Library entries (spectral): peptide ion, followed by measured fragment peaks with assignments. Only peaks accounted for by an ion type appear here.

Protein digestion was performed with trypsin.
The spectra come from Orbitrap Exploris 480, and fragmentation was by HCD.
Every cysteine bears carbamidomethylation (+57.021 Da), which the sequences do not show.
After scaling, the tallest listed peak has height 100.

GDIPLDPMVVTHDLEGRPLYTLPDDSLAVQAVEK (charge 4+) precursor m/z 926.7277
[110.071, 14.5] imm. H
[129.102, 29.0] y1-H2O
[130.086, 13.9] y1-NH3
[136.076, 22.7] imm. Y
[147.113, 28.4] y1
[171.113, 12.2] internal-AV
[173.056, 10.8] b2
[183.149, 72.9] internal-IP-CO
[211.144, 35.9] internal-IP
[213.087, 10.8] internal-DP
[229.101, 14.5] internal-PM
[258.145, 22.6] a3
[276.156, 22.2] y2
[286.140, 21.3] b3
[299.172, 13.9] internal-AVQ
[326.171, 100.0] internal-DIP
[328.114, 16.0] internal-PDD
[328.168, 19.2] internal-PMV
[375.224, 15.7] y3
[383.192, 10.8] b4
[415.146, 11.9] internal-PDDS
[446.262, 20.9] y4
[554.265, 13.7] internal-PLDPM
[557.293, 11.2] y5-NH3
[574.320, 28.4] y5
[636.327, 39.9] y12^2
[653.331, 18.7] internal-PLDPMV
[673.393, 33.2] y6
[744.425, 62.3] y7
[857.511, 13.7] y8
[944.542, 22.9] y9
[1031.869, 64.2] y28^3
[1036.557, 11.7] y19^2
[1059.570, 16.8] y10
[1070.212, 26.0] y29^3
[1140.257, 42.7] y31^3
[1157.622, 10.5] y21^2
[1174.594, 18.6] y11
[1215.133, 17.7] y22^2
[1271.647, 58.6] y12
[1283.659, 23.8] y23^2
[1334.185, 28.6] y24^2
[1383.722, 23.6] y25^2
Conf.: 0.99